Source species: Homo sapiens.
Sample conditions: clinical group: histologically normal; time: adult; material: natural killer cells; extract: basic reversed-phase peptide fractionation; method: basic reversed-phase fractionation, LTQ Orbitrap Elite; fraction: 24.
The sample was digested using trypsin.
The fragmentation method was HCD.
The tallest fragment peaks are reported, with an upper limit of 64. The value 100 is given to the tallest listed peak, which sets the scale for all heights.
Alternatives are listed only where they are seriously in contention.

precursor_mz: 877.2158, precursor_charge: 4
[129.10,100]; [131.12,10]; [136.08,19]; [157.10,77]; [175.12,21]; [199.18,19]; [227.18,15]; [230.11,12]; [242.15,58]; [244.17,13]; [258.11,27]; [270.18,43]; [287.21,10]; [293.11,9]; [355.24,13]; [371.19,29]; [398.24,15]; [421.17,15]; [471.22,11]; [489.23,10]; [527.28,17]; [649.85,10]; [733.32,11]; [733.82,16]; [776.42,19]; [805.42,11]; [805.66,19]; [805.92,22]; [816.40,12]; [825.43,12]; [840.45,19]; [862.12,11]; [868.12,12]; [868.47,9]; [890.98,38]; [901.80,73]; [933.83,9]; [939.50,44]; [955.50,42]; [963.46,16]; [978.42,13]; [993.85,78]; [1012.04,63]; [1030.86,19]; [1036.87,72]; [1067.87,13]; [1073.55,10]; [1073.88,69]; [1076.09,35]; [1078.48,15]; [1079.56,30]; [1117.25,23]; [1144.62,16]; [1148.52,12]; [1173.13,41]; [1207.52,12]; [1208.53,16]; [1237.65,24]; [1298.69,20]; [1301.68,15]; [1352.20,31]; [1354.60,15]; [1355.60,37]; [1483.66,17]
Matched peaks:
a1 129.10
Imm-Y 136.08
b1 157.10
y1 175.12
internal-TQ 230.11
internal-LQ 242.15
internal-QE 258.11
b2 270.18
internal-EY 293.11
internal-LQE 371.19
b3 398.24
internal-QEY 421.17
b4 527.28
y12 2+ 649.85
y14 2+ 776.42
y7-NH3 816.40
y23 3+ 825.43
y16 2+ 840.45
y24 3+ 868.12
y17 2+ 890.98
y25 3+ 901.80
y26 3+ 939.50
y18 2+ 955.50
y27 3+ 993.85
y19 2+ 1012.04
y28 3+ 1036.87
y20 2+ 1076.09
y29 3+ 1079.56
y30 3+ 1117.25
y21 2+ 1144.62
y22 2+ 1173.13
y23 2+ 1237.65
y12 1298.69
y24 2+ 1301.68
y25 2+ 1352.20
Possible sequences:
- (+43.01)-ILQEYITQEGHKLETGAPRPPATVTNAVSWR (confidence 99%)
Calculated monoisotopic mass: 3504.8114 Da | Mass error: +6.5 ppm | Intensity explained: 71% | Backbone bonds with an ion: 18 of 30 | Order taken from the database: G16-A17, P18-R19, P20-W30